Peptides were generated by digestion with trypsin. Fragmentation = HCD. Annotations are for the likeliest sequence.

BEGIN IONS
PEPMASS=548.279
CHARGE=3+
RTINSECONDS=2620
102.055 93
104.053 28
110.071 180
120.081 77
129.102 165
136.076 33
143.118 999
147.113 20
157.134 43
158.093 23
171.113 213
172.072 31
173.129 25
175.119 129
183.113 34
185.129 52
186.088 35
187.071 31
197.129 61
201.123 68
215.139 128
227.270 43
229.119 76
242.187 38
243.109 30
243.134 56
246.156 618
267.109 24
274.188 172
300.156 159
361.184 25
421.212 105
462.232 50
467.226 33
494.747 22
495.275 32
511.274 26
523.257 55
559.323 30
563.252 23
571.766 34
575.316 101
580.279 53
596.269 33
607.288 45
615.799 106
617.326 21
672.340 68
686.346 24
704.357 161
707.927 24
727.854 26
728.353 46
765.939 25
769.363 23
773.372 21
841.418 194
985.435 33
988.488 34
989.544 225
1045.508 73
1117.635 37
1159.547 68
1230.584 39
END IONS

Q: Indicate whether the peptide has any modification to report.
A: Negative.

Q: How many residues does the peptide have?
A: 15 residues in total.

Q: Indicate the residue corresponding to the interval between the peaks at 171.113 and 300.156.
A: gap=129.043; residue=glutamate (E); residue mass=129.043

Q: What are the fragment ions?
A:
- y1 +R, 175.12
- y2 +A, 246.16
- y3 +D, 361.18
- y4 +T, 462.23
- y5 +L, 575.32
- y6 +E, 704.36
- y7 +H, 841.42
- y7^2, 421.21
- y8 +F, 988.49
- y8^2, 494.75
- y9 +G, 1045.51
- y9^2, 523.26
- y10 +N, 1159.55
- y10^2, 580.28
- y11 +A, 1230.58
- y11^2, 615.80
- y12^2 +L, 672.34
- b2 +GI, 171.11
- b3 +E, 300.16
- y1-NH3, 158.09
- y6-H2O, 686.35
- y10-NH3^2, 571.77
- y11-NH3^2, 607.29
- y13-H2O^2, 727.85
- y13-NH3^2, 728.35
- a2, 143.12
- int(LA-CO), 157.13
- int(NG), 172.07
- int(LA), 185.13
- int(AN), 186.09
- int(DA), 187.07
- int(LT-H2O), 197.13
- int(LT), 215.14
- int(ANG), 243.11
- int(IE), 243.13
- int(HE), 267.11
- immonium E, 102.06
- immonium H, 110.07
- immonium F, 120.08

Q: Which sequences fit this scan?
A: GIELANGFHELTDAR (99%)